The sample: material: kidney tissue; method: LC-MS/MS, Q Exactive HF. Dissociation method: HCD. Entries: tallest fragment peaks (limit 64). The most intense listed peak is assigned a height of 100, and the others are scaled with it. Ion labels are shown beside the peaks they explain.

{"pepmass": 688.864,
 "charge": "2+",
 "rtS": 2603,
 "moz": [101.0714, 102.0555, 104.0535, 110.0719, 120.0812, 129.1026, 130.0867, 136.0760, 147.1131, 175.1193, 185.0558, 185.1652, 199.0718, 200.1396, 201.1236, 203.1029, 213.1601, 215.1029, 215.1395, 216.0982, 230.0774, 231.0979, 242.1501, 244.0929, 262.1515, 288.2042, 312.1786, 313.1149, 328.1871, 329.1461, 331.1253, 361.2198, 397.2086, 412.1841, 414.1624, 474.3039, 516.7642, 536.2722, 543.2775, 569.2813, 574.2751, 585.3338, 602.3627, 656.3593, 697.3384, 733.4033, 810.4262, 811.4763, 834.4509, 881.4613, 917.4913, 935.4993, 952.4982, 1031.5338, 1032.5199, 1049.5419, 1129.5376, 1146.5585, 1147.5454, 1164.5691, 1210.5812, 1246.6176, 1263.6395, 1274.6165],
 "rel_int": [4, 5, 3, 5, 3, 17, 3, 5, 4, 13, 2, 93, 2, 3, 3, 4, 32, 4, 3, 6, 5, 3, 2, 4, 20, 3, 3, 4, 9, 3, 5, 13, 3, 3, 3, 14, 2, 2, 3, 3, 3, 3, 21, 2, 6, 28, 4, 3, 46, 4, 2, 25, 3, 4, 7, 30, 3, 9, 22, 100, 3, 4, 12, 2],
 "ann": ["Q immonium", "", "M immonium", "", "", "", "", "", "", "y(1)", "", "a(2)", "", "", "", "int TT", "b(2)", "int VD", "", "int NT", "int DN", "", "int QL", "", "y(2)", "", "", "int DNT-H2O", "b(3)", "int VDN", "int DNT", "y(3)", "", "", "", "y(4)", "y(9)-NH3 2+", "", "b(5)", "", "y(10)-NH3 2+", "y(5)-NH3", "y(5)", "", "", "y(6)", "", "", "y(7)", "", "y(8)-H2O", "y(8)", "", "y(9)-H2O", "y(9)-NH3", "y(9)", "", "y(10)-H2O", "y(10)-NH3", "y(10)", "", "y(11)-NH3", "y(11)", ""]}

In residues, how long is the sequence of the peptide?
Residue count: 12.

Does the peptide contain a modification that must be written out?
Nope.

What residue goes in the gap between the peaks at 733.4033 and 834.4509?
With a residue mass of 101.0477, threonine (T) matches the gap of 101.0476.

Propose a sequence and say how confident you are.
IVDNTTMQLVSR
Assignment confidence: very high
Other possibilities: none

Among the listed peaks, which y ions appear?
y1, y2, y3, y4, y5, y6, y7, y8, y9, y10 and y11.

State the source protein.
Isocitrate dehydrogenase [NAD] subunit gamma, mitochondrial (IDH3G, P51553), residues 252 to 263.